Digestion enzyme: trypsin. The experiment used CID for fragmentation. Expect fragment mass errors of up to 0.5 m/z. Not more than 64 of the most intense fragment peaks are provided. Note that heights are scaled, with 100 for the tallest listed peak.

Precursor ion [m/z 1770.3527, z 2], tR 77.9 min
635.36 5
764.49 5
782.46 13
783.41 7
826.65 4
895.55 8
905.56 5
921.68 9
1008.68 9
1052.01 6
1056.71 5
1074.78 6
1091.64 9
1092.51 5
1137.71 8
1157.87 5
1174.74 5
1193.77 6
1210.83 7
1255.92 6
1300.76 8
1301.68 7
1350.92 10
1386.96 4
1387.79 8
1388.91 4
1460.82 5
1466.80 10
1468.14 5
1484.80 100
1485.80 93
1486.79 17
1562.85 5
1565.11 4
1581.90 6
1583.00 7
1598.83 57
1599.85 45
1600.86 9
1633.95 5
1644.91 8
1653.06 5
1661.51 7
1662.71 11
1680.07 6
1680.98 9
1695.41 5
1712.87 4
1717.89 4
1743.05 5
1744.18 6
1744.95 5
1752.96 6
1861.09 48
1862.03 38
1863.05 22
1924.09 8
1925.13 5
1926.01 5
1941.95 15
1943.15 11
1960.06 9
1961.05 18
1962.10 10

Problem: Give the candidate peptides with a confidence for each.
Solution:
1. SNVDLTQYGITGTTEVVYNPSYELLFEEETK [0.99]

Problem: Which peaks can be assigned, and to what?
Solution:
635.36,y5
782.46,y6
895.55,y7
1008.68,y8
1137.71,y9
1300.76,y10
1387.79,y11
1484.80,y12
1598.83,y13
1861.09,y15
1960.06,y16
921.68,b8
1091.64,b10
1350.92,b13
1941.95,b18
764.49,y6-H2O
1466.80,y12-H2O
1581.90,y13-NH3
1717.89,y30-H2O^2
1924.09,b18-H2O
783.41,y6+i
1092.51,b10+i
1301.68,y10+i
1388.91,y11+i
1485.80,y12+i
1583.00,y13-NH3+i
1599.85,y13+i
1862.03,y15+i

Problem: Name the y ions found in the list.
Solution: y5, y6, y7, y8, y9, y10, y11, y12, y13, y15 and y16.

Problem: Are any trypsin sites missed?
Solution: No, none.

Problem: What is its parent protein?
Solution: Phosphoenolpyruvate carboxykinase (ATP) (pckA, A0A1M6AEM9, Butyrivibrio fibrisolvens), residues 2 to 32.